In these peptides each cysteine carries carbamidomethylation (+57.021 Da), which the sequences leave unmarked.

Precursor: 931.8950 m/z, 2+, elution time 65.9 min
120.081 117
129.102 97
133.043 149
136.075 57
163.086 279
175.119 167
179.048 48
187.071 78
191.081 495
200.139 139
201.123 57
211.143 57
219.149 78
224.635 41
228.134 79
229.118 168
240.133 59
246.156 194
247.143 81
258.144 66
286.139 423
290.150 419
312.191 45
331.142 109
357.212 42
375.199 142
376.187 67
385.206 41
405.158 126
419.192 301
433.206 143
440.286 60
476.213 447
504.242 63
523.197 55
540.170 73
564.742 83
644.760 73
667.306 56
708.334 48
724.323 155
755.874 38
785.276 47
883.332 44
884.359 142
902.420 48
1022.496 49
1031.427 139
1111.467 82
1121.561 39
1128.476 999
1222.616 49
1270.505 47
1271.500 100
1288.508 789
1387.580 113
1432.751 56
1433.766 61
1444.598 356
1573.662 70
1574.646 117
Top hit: [+43.0058]-FVEGVCPFCGYEEAR
How sure: 99%
Modified residues: carbamylation on the N-terminus
Intensity explained: 75%
Protein match: Methionine--tRNA ligase, cytoplasmic (MARS1, P56192)
Location: 400-414
Neutral mass: 1861.775 Da
Stretches of unproven order: none
Labelled peaks:
Imm-F	120.081
Imm-C(cam)	133.043
Imm-Y	136.075
a1+	163.086
y1+	175.119
EG internal	187.071
b1+	191.081
VE-CO internal	201.123
VE internal	229.118
y2+	246.156
VEG internal	286.139
b2+	290.150
y3+	375.199
VEGV internal	385.206
CPF internal	405.158
b3+	419.192
b4+	476.213
y4+	504.242
y9++	564.742
y10++	644.760
y5+	667.306
y6+	724.323
y7+	884.359
y8+	1031.427
y9+	1128.476
y10-H2O+	1270.505
y10+	1288.508
y11+	1387.580
y12+	1444.598

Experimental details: In terms of species, the sample is from Homo sapiens. Sample details: clinical group: histologically normal; time: adult; material: monocytes; extract: basic reversed-phase peptide fractionation; method: basic reversed-phase fractionation, LTQ Orbitrap Elite; fraction: 12. For digestion, trypsin was used. Fragmentation used: HCD.